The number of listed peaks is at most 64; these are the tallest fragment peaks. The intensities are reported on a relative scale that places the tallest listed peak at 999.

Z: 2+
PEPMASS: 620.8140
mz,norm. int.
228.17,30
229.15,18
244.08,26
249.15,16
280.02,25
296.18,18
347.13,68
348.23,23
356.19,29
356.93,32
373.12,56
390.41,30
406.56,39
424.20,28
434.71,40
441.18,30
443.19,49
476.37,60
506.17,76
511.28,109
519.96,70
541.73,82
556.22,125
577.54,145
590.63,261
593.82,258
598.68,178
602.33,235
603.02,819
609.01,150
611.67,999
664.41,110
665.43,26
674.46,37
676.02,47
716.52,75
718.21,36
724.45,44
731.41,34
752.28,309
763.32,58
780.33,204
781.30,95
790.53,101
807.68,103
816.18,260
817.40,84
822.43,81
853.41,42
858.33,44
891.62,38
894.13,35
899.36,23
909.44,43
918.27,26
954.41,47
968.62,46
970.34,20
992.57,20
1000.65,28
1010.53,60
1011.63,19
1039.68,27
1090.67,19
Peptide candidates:
* ETTSGTSTEPVK[+4.0251], probability 99%
Modified residues: a SILAC label on K12; Calculated monoisotopic mass: 1239.6132 Da; Precursor mass error: +0.2 ppm; Explained intensity: 27%; Cleavages seen: 7 of 11; Protein: Cyclin-dependent kinase 12 (CDK12, Q9NYV4)
Peak identities: 347.13 (y3+); 556.22 (y11++); 577.54 (y5+); 611.67 (parent-H2O++); 664.41 (y6+); 665.43 (y6+ 13C); 822.43 (y8+); 891.62 (y9-H2O+); 909.44 (y9+); 992.57 (y10-H2O+); 1010.53 (y10+); 1011.63 (y10+ 13C)

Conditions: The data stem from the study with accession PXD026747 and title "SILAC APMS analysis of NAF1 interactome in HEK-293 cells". The sample was obtained from Homo sapiens. The protease used was trypsin. Measurements were performed with LTQ Orbitrap Elite as the instrument. Fragment tolerance: 0.5 m/z.